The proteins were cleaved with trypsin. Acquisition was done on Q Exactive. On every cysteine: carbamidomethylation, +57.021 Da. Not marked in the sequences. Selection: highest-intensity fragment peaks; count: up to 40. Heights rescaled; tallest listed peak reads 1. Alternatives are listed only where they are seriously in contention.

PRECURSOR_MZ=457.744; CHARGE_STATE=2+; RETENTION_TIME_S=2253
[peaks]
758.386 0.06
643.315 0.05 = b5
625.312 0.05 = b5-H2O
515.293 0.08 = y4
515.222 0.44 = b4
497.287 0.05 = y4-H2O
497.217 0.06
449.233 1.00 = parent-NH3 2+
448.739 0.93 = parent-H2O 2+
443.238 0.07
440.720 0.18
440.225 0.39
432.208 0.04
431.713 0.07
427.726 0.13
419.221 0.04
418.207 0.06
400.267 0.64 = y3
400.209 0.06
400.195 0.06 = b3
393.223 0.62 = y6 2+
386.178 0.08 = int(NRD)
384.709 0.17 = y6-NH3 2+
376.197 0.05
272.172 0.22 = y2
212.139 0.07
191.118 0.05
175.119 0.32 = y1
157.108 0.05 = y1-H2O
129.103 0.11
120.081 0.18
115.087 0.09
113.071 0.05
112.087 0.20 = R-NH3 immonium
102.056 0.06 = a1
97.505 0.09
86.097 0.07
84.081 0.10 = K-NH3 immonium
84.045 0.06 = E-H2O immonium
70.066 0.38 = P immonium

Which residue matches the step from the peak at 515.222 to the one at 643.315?
The gap is 128.093, which matches lysine (K), residue mass 128.095.

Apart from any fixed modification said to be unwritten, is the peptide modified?
No, there is none to report.

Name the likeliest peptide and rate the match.
ENRDKPR - 0.98

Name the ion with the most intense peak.
You are looking at parent-NH3 2+ at m/z 449.233, which corresponds to the whole peptide after loss of ammonia.

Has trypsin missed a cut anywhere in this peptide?
1 left uncut: after R3.

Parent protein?
Pyruvate dehydrogenase E1 component subunit alpha (C3747_2g671, O96865, Trypanosoma cruzi), residues 172 to 178; the same sequence is also encoded elsewhere (other genes: 3).

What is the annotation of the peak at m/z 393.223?
The annotation at m/z 393.223 is y6 2+, which stands for the last 6 residues (NRDKPR), charge 2+.